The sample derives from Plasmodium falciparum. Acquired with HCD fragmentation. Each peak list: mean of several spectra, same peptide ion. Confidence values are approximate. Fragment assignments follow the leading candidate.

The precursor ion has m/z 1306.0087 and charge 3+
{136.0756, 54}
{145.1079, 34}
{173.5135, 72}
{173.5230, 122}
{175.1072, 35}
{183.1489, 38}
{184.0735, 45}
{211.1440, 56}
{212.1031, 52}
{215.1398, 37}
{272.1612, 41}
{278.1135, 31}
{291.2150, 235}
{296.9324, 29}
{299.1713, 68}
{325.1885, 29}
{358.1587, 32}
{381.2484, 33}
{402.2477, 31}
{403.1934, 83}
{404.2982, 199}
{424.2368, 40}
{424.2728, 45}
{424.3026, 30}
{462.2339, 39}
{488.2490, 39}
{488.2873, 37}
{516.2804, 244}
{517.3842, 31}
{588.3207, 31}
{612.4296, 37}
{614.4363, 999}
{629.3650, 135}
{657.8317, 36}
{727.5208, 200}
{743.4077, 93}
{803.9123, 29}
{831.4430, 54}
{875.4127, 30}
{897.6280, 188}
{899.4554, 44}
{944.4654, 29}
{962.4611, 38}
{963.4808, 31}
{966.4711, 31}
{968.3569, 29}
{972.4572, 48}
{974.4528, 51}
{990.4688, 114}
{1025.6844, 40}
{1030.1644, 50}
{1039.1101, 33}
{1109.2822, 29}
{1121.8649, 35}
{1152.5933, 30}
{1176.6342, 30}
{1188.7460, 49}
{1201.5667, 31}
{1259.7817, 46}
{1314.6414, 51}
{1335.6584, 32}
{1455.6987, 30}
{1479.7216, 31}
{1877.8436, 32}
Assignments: 291.2150 [y1 +K(+144.10)], 404.2982 [y2 +L], 517.3842 [y3 +L], 614.4363 [y4 +P], 727.5208 [y5 +I], 897.6280 [y7 +GI], 1025.6844 [y8 +Q], 1188.7460 [y9 +Y], 1259.7817 [y10 +A], 403.1934 [b2 +(+144.10)-EE], 516.2804 [b3 +I], 629.3650 [b4 +I], 743.4077 [b5 +N], 990.4688 [b7 +SC(+57.02)], 1201.5667 [b9 +PN], 1314.6414 [b10 +I], 972.4572 [b7-H2O], 488.2873 [a3], 962.4611 [a7], 183.1489 [int. IP-CO], 211.1440 [int. IP], 212.1031 [int. PN], 278.1135 [int. YN], 299.1713 [int. NLA], 325.1885 [int. PNI], 381.2484 [int. GIIP], 462.2339 [int. YNLA], 488.2490 [int. PNIY], 136.0756 [Imm-Y], 145.1079 [intact tag], 963.4808 [a7 13C]
Leading candidate: (+144.10)-EEIINSC(+57.02)PNIYVC(+57.02)SENSLYNLAYQGIIPLLK(+144.10) (almost certain)
PTMs: an iTRAQ 4-plex tag on the N-terminus, carbamidomethylation on C7, carbamidomethylation on C13 and an iTRAQ 4-plex tag on K31
Molecular formula: C170[13C]6H279N41[15N]2O53S2
Matched intensity: 72%
Cleavages seen: 16 of 30
Order not fixed by the main ion series: E1-E2, S6-C7, P8-N9, Y11-L21, G25-I26